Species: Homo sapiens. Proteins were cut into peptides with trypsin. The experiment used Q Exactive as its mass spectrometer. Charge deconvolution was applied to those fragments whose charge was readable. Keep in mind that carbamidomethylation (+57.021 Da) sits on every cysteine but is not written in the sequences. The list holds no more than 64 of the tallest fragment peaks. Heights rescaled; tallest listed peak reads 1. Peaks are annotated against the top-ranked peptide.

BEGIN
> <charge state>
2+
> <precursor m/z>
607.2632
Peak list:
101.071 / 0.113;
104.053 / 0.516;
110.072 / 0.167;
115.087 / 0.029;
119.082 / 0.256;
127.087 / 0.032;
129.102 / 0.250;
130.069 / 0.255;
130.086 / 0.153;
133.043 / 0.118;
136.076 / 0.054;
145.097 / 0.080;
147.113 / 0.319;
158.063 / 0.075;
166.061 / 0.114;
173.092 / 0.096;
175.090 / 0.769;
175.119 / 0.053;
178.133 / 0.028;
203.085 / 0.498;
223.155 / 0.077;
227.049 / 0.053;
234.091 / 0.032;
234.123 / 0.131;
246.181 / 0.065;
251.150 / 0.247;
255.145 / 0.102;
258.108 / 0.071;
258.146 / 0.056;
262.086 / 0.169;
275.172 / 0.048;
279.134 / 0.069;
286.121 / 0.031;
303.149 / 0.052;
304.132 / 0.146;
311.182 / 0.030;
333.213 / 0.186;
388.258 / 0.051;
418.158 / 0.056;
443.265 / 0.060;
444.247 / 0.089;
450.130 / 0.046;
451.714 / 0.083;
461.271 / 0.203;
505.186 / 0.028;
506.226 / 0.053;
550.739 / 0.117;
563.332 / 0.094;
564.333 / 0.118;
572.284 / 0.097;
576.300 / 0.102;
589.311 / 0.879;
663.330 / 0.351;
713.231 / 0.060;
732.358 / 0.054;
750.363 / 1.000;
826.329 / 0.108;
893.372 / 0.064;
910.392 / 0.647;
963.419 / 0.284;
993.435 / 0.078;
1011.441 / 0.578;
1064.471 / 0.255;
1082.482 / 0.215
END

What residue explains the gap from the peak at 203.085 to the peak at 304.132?
A gap of 101.047 fits threonine (T), residue mass 101.048.

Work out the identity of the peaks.
101.071 (imm Q), 104.053 (imm M), 129.102 (y1-H2O+), 130.086 (y1-NH3+), 133.043 (imm C(cam)), 145.097 (int AT-CO), 147.113 (y1+), 173.092 (int AT), 175.090 (a2+), 203.085 (b2+), 234.091 (int TC-CO), 246.181 (y2+), 262.086 (int TC), 286.121 (b3-H2O+), 304.132 (b3+), 333.213 (y3+), 418.158 (int SSDQ), 443.265 (y4-H2O+), 444.247 (y4-NH3+), 450.130 (int CSSD), 461.271 (y4+), 506.226 (y9++), 576.300 (y5+), 663.330 (y6+), 732.358 (y7-H2O+), 750.363 (y7+), 893.372 (y8-NH3+), 910.392 (y8+), 993.435 (y9-H2O+), 1011.441 (y9+), 1064.471 (y10-H2O+), 1082.482 (y10+)

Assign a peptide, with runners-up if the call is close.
{"MATCSSDQSVK": "high, 99%"}

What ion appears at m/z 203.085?
The peak at m/z 203.085 is assigned to b2+, which represents the first 2 residues (MA), charge 1+.

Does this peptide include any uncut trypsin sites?
No missed sites.

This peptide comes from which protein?
Nucleoporin SEH1 (SEH1L, Q96EE3), residues 27 to 37.

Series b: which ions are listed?
b2 and b3.